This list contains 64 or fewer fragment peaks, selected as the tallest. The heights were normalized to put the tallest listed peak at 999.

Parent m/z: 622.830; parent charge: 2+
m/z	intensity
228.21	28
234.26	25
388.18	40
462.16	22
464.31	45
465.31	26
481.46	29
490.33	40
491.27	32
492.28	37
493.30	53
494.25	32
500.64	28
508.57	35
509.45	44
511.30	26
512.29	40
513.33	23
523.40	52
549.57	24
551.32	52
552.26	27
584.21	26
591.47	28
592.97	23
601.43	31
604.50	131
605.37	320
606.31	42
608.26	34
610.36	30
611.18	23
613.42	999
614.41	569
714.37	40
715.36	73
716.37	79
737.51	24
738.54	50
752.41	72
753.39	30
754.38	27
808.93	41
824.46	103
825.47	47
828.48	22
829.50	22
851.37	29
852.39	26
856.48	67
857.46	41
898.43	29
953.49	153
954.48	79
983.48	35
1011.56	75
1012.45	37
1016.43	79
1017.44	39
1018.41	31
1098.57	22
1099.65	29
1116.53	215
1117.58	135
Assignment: KYESINYISK 0.99
Modified residues: none
Formula: C57H89N13O18
Calculated mass: 1243.6449 Da
Explained intensity: 46%
Bond coverage: 6 of 9
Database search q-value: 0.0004
Order taken from the database: I5-Y7, S9-K10
Assignments: 234.26 (y2) | 490.33 (b4-H2O) | 492.28 (y4-H2O) | 493.30 (y4-NH3) | 604.50 (b5-NH3) | 613.42 (parent-H2O++) | 737.51 (y6) | 824.46 (y7) | 825.47 (y7 13C) | 898.43 (b7) | 953.49 (y8) | 954.48 (y8 13C) | 1011.56 (b8) | 1012.45 (b8 13C) | 1116.53 (y9) | 1117.58 (y9 13C)

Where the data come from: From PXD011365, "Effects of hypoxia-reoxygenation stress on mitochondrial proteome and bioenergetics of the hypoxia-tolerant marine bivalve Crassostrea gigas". Organism of origin: Magallana gigas. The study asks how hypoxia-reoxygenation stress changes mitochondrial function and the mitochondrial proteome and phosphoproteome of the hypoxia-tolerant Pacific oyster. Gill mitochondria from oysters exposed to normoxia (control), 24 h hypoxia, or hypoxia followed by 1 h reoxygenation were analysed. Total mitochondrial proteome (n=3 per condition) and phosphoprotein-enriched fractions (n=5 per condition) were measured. The sample: material: gill mitochondria; extract: phosphoprotein-enriched mitochondrial proteins. Proteins were proteolysed with trypsin. The fragment scans are low resolution (about ±0.5 m/z).